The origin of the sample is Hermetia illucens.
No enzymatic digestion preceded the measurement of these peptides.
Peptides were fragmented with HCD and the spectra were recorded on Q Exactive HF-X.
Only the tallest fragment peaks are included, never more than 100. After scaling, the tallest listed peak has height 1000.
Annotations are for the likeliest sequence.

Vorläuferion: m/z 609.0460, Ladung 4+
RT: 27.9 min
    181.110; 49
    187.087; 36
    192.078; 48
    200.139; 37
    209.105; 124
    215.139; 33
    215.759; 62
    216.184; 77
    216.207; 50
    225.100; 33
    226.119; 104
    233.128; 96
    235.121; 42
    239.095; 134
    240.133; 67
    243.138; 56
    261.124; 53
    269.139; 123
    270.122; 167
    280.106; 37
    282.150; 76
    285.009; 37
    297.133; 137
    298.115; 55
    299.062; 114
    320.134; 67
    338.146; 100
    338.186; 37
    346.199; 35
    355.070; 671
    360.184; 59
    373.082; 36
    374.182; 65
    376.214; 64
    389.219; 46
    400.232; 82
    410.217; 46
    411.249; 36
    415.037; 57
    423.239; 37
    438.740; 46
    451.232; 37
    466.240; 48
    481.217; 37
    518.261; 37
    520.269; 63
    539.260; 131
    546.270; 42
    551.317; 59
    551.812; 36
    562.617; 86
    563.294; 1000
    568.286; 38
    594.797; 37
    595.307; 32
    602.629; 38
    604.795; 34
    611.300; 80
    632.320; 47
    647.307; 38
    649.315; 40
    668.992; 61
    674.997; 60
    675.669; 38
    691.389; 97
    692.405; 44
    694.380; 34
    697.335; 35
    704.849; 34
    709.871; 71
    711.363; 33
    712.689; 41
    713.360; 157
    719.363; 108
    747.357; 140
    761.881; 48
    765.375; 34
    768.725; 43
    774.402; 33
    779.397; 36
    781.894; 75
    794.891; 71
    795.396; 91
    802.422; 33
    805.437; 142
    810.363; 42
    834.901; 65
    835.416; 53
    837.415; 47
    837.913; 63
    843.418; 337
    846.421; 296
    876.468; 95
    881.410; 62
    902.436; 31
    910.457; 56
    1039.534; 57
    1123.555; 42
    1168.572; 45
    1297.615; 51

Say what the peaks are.
a2 270.122
b2-H2O 280.106
y4(2+) 282.150
b2 298.115
internal EAH-H2O 320.134
internal EAH 338.146
y2 338.186
y5(2+) 346.199
internal PYK 389.219
y7(2+) 438.740
internal IEAH 451.232
y3 466.240
internal PYKE 518.261
y8(2+) 520.269
y4-NH3 546.270
y13(3+) 562.617
y4 563.294
prec-NH3(4+) 604.795
internal PYKEE 647.307
y10(2+) 649.315
y16(3+) 674.997
y5 691.389
y11-NH3(2+) 704.849
y17(3+) 712.689
y11(2+) 713.360
y12(2+) 794.891
y12(2+) iso1 795.396
y6 805.437
internal PYKEEY 810.363
y13-NH3(2+) 834.901
y13(2+) 843.418
y7 876.468
y8 1039.534
y9 1168.572
y10 1297.615

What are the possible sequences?
(-17.03)-QWIEAHPYKEEYANKPQRY
Conf.: high, 99%

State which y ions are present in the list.
y2, y3, y4, y5, y6, y7, y8, y9, y10, y11, y12, y13, y16 and y17.

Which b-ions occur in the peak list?
b2.